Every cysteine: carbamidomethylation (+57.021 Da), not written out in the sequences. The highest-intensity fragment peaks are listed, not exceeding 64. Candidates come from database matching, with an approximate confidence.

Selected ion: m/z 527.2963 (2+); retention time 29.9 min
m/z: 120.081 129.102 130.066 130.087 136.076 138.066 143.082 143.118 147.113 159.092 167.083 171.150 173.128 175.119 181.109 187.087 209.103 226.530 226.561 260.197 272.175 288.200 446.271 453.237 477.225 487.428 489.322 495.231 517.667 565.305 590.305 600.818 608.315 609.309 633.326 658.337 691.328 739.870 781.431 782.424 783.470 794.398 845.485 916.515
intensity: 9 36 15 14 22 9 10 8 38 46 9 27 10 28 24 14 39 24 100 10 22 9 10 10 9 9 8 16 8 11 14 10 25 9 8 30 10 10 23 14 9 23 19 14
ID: HAGGATIWLK
Match probability: 0.99
PTMs: none
Formula: C49H76N14O12
Precursor mass error: +1.3 ppm
Explained intensity: 41%
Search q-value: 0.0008
From protein: Tryptophan synthase (DAEQUDRAFT_687981, A0A165S1L5)
Precursor neutral mass: 1052.578 Da
Order not shown by the fragments: G3-T6
Peak labels:
129.102: y1-H2O
130.087: y1-NH3
147.113: y1
159.092: immonium W
181.109: a2
209.103: b2
260.197: y2
446.271: y3
477.225: b6-H2O
495.231: b6
590.305: b7-H2O
608.315: b7
794.398: b8
845.485: y8
916.515: y9

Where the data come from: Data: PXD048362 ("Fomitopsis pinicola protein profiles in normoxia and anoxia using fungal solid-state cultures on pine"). The sample derives from Fomitopsis pinicola. Digested with trypsin. What were the spectra measured on? Orbitrap Exploris 480.